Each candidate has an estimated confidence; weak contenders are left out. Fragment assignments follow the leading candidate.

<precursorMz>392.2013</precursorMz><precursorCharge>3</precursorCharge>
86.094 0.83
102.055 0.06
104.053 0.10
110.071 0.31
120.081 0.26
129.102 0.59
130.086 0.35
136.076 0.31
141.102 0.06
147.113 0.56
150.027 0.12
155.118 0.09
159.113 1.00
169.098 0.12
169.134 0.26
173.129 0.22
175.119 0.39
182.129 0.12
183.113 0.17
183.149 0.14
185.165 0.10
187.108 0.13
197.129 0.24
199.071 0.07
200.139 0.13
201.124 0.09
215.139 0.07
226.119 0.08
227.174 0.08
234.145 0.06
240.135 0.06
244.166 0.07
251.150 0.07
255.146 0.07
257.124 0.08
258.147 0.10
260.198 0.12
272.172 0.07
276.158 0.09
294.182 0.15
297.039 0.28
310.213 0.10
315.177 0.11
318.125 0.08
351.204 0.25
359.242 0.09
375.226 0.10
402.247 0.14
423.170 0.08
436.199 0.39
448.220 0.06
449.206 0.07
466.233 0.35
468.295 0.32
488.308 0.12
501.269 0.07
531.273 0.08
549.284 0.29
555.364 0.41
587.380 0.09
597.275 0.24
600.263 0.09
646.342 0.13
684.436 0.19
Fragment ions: y1+ (175.12), y3+ (436.20), y4+ (549.28), y5+ (646.34), y8++ (466.23), y2-NH3+ (318.13), y4-H2O+ (531.27), b2-H2O+ (226.12), imm. L/I (86.09)
What it could be:
#1 DKDGLPLTC[+57.0215]R, very strong
PTMs: carbamidomethylation on C9
Chemical formula: C48H83N15O17S
Calculated monoisotopic mass: 1173.5812 Da
Error: +0.7 ppm
Cleavages seen: 5 of 9
From protein: 1-Cys peroxiredoxin (g.13299, A0A1B6FZH1)
Observed mass: 1173.582 Da

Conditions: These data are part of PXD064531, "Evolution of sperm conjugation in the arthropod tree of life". Conditions of this sample: organism: Cuerna striata; material: spermatostyles (pooled from several males); extract: SDS-PAGE gel slice, in-gel tryptic digest; fraction: gel slice 4. The protease here was trypsin. MS instrument: Orbitrap Fusion Lumos.